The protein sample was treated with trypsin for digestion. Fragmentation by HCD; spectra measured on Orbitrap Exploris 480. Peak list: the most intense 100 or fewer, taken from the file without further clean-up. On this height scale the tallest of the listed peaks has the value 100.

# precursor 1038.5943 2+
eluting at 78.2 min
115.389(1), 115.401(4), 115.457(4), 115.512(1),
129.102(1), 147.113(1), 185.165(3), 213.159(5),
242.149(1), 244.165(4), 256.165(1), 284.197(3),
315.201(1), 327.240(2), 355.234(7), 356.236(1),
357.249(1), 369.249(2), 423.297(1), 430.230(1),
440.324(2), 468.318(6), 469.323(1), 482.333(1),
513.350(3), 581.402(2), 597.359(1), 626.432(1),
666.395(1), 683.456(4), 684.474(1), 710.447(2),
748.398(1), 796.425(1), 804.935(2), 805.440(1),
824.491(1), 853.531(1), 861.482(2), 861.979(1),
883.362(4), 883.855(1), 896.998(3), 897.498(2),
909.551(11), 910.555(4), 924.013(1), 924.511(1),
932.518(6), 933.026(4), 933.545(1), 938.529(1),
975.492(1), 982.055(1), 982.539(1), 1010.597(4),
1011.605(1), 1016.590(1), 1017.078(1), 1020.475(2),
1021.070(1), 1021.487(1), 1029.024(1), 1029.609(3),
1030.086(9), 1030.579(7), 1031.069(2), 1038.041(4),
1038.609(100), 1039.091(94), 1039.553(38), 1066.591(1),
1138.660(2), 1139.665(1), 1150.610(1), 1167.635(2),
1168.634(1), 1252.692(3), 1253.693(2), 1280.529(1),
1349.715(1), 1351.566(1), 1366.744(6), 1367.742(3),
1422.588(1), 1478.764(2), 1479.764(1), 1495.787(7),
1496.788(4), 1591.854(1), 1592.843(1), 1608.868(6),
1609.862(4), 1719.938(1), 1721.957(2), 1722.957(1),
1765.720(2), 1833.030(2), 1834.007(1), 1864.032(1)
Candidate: IVAALLENNQTPEGIRIPK, probability 0.99
PTMs: none
Formula: C92H158N26O28
Bond coverage: 17 of 18
Observed mass: 2075.174 Da
Stretches of unproven order: P12-E13
Peak labels:
- y1, 147.113
- y2, 244.165
- y3, 357.249
- y4, 513.350
- y5, 626.432
- y6, 683.456
- y8, 909.551
- y9, 1010.597
- y10, 1138.660
- y11, 1252.692
- y12, 1366.744
- y13, 1495.787
- y13^2, 748.398
- y14, 1608.868
- y14^2, 804.935
- y15, 1721.957
- y15^2, 861.482
- y16^2, 896.998
- y17, 1864.032
- y17^2, 932.518
- y18^2, 982.055
- b2, 213.159
- b3, 284.197
- b4, 355.234
- b5, 468.318
- b6, 581.402
- b7, 710.447
- b8, 824.491
- b9, 938.529
- b10, 1066.591
- b11, 1167.635
- b16, 1719.938
- b17, 1833.030
- y1-H2O, 129.102
- y12-NH3, 1349.715
- y13-NH3, 1478.764
- y14-NH3, 1591.854
- y14-NH3^2, 796.425
- y17-NH3^2, 924.013
- b11-NH3, 1150.610
- a2, 185.165
- a4, 327.240
- a5, 440.324
- precursor-NH3^2, 1030.086
- int(VAA), 242.149
- int(AAL), 256.165
- int(AALL), 369.249
- int(PEGIRI), 666.395
- b4 13C, 356.236
- b5 13C, 469.323
- y14^2 13C, 805.440
- y15^2 13C, 861.979
- y16^2 13C, 897.498
- y8 13C, 910.555
- y17-NH3^2 13C, 924.511
- y17^2 13C, 933.026
- y9 13C, 1011.605
- precursor-NH3^2 13C, 1030.579
- y10 13C, 1139.665
- b11 13C, 1168.634
- y11 13C, 1253.693
- y12 13C, 1367.742
- y13-NH3 13C, 1479.764
- y13 13C, 1496.788
- y14 13C, 1609.862
- y15 13C, 1722.957
Probably mixed in: VLVPDMAAGC(+57.02)SLADSC(+57.02)PADK/2 at m/z 1038.98, with y4 430.230, y12 1280.529, y13 1351.566, y17 1765.720